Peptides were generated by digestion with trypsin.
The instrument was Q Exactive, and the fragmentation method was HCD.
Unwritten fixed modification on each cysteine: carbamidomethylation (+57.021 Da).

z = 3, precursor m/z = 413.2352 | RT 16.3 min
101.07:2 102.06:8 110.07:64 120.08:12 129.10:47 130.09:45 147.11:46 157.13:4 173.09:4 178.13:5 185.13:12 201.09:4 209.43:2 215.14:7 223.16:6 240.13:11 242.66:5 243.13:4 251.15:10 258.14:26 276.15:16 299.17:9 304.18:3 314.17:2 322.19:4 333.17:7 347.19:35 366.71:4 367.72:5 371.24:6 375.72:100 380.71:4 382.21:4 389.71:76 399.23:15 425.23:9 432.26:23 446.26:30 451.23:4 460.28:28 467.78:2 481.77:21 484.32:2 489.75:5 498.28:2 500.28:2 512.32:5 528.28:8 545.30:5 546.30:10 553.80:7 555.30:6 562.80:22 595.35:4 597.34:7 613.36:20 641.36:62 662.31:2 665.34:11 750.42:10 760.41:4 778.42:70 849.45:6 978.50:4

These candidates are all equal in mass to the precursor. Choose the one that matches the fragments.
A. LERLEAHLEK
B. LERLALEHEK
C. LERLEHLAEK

The peptide is LERLEHLAEK (C). Matched fragment ions of the b and y series: 14 for A, 9 for B and 17 for C.

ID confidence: very high
Fragment annotation: 389.71 [b6++] | 778.42 [b6] | 110.07 [imm. H] | 641.36 [b5] | 129.10 [y1-H2O] | 147.11 [y1] | 130.09 [y1-NH3] | 347.19 [y3] | 446.26 [b7++] | 460.28 [y4] | 258.14 [y2-H2O] | 562.80 [y9++] | 481.77 [b8++] | 613.36 [a5] | 276.15 [y2] | 399.23 [b3] | 185.13 [int. LA] | 546.30 [b9++] | 251.15 [int. HL] | 750.42 [a6] | 299.17 [y5++] | 102.06 [imm. E] | 528.28 [int. ERLE] | 215.14 [a2] | 597.34 [y5] | 553.80 [y9-H2O++] | 371.24 [a3] | 223.16 [int. HL-CO] | 512.32 [b4] | 760.41 [b6-H2O] | 380.71 [b6-H2O++] | 243.13 [b2] | 201.09 [int. AE] | 382.21 [b3-NH3] | 451.23 [int. EHLA] | 157.13 [int. LA-CO] | 173.09 [int. AE-CO] | 322.19 [int. HLA] | 484.32 [a4] | 314.17 [int. LAE] | 498.28 [y8++]